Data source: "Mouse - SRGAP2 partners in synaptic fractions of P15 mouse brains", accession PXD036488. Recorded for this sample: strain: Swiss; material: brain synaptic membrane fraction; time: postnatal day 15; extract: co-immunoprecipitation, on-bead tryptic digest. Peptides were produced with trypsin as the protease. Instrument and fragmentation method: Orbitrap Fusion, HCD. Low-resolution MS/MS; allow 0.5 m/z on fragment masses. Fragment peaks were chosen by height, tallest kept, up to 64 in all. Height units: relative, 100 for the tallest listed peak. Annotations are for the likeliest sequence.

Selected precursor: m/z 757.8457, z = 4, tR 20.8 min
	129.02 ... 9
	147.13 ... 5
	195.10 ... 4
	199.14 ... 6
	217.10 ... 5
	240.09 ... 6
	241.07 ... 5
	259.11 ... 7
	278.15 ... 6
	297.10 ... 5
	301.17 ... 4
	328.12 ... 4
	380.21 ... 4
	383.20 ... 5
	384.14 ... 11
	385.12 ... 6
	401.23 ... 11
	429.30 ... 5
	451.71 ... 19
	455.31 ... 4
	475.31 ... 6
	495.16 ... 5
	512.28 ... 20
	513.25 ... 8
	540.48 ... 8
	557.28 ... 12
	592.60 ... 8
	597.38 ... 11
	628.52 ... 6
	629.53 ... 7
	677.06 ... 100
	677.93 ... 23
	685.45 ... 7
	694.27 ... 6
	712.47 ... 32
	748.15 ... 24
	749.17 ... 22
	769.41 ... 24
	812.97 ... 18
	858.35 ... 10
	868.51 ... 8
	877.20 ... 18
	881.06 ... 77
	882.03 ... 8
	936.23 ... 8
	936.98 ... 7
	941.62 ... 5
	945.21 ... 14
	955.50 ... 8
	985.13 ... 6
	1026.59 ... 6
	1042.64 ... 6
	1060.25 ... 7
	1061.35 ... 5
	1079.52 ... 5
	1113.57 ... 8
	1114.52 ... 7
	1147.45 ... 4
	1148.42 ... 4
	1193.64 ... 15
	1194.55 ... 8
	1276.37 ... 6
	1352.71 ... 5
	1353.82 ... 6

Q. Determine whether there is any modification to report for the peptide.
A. None.

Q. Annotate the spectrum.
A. 129.02 (y1-H2O), 147.13 (y1), 259.11 (y2-NH3), 495.16 (b6-H2O), 557.28 (y5), 677.06 (y14 2+), 685.45 (y6), 712.47 (y15 2+), 748.15 (y16 2+), 858.35 (b9), 868.51 (y26 3+ or y18-NH3 2+), 877.20 (y18 2+), 881.06 (b28 3+), 941.62 (y19 2+), 945.21 (b10), 955.50 (y9), 1026.59 (y10), 1042.64 (y21 2+), 1060.25 (b11), 1061.35 (b11 M+1), 1113.57 (y11), 1114.52 (y11 M+1), 1147.45 (b12), 1276.37 (b13), 1352.71 (y14)

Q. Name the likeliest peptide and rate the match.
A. GHSGSSEESSDSEEEAAPAASAAQAKPALEK (prob. 99%)